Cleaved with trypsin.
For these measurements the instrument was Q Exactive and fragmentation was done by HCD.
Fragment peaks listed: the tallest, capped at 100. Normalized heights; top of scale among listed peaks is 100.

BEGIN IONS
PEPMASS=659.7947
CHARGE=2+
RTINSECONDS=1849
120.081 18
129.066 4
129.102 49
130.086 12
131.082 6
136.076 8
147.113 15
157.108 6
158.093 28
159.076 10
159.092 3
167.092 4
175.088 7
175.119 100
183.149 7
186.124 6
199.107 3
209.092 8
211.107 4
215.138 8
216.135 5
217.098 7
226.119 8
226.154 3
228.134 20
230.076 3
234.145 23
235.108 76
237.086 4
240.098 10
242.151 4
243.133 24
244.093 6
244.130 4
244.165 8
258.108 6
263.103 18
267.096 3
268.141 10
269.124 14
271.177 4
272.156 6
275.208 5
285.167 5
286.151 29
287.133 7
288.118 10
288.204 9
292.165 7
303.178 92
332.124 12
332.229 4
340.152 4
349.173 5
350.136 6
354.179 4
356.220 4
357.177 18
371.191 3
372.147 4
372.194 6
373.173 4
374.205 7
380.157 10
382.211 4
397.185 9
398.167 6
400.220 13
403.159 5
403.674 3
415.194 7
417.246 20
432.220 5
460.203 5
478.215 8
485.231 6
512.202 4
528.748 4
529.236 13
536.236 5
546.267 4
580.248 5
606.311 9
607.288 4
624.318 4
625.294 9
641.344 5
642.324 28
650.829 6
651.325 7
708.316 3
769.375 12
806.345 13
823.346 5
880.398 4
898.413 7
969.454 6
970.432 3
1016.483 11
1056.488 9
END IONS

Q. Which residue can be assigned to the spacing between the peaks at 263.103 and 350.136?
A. Observed difference: 87.033. Matching residue: serine (S). Residue mass: 87.032.

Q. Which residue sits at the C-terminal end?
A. Lysine, i.e. K.

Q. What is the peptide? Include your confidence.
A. DFSAEYKEDSK (99%)

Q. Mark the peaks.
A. 120.081: immonium F, 129.102: y1-H2O+, 130.086: y1-NH3+, 136.076: immonium Y, 147.113: y1+, 216.135: y2-H2O+, 234.145: y2+, 235.108: a2+, 263.103: b2+, 288.118: internal SAE, 332.124: b3-H2O+, 349.173: y3+, 350.136: b3+, 373.173: internal KED, 403.159: b4-H2O+, 460.203: y4-H2O+, 478.215: y4+, 485.231: y8++, 528.748: y9++, 536.236: internal YKED, 606.311: y5+, 769.375: y6+, 880.398: y7-H2O+, 898.413: y7+, 969.454: y8+, 1056.488: y9+

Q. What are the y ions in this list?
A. y1, y2, y3, y4, y5, y6, y7, y8 and y9.

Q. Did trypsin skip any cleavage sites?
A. Yes, 1: after K7.

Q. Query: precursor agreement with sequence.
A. Calc. m/z 659.7935, error +1.8 ppm.